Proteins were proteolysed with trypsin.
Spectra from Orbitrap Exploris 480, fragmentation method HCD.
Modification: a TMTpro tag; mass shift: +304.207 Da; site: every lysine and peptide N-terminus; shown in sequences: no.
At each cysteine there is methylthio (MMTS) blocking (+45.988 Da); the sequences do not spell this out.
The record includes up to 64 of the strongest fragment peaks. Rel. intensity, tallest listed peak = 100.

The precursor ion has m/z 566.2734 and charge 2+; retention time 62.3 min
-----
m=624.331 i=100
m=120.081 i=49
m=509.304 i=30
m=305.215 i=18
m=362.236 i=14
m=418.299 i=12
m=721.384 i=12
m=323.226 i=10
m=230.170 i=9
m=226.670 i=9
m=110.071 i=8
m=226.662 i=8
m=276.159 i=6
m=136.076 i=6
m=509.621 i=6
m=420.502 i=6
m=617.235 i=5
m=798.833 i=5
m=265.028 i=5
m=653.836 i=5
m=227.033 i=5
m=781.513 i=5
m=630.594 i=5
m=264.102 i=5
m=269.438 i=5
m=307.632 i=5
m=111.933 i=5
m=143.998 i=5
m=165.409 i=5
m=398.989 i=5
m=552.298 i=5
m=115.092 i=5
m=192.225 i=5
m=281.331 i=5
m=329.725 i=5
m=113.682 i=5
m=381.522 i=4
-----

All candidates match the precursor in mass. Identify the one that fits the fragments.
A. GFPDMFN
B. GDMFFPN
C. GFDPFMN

The answer is C.

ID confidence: strong, 90%
Peak annotations: 120.081 (immonium F); 264.102 (y(2)); 305.215 (whole tag); 362.236 (b(1)); 509.304 (b(2)); 624.331 (b(3)); 721.384 (b(4))